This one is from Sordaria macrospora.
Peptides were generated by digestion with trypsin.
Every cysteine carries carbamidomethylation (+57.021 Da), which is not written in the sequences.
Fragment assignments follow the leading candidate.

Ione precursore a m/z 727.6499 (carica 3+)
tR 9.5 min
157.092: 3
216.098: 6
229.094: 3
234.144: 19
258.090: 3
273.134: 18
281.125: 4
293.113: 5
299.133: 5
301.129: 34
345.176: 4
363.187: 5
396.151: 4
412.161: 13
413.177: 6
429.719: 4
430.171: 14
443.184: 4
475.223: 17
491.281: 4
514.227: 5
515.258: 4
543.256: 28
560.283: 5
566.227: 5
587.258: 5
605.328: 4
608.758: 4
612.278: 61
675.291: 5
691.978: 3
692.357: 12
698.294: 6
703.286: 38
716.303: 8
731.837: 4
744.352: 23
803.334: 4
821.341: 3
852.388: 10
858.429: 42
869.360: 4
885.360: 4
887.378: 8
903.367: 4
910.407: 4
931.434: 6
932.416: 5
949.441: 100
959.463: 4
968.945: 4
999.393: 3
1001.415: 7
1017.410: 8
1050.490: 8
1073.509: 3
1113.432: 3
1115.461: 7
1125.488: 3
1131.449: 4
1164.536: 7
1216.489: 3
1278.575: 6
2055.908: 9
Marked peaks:
  234.144 y2 +SK
  363.187 y3 +E
  491.281 y4 +K
  605.328 y5 +N
  692.357 y6 +S
  852.388 y7 +C
  949.441 y8 +P
  475.223 y8(2+)
  1050.490 y9 +T
  1164.536 y10 +N
  1278.575 y11 +N
  301.129 b2 +HY
  430.171 b3 +E
  543.256 b4 +L
  703.286 b5 +C
  903.367 b7 +P(+15.99)S
  1017.410 b8 +N
  1131.449 b9 +N
  566.227 b9(2+)
  345.176 y3-18
  931.434 y8-18
  932.416 y8-17
  412.161 b3-18
  885.360 b7-18
  443.184 b7-18(2+)
  999.393 b8-18
  1113.432 b9-18
  273.134 a2
  515.258 a4
  675.291 a5
  216.098 NT internal
  229.094 NN internal
  258.090 PC internal
  293.113 YE internal
  587.258 PCSNK internal
  716.303 PCSNKE internal
Peptide: HYELCP(+15.99)SNNTPCSNKESK [0.75]
Measured neutral mass: 2179.928 Da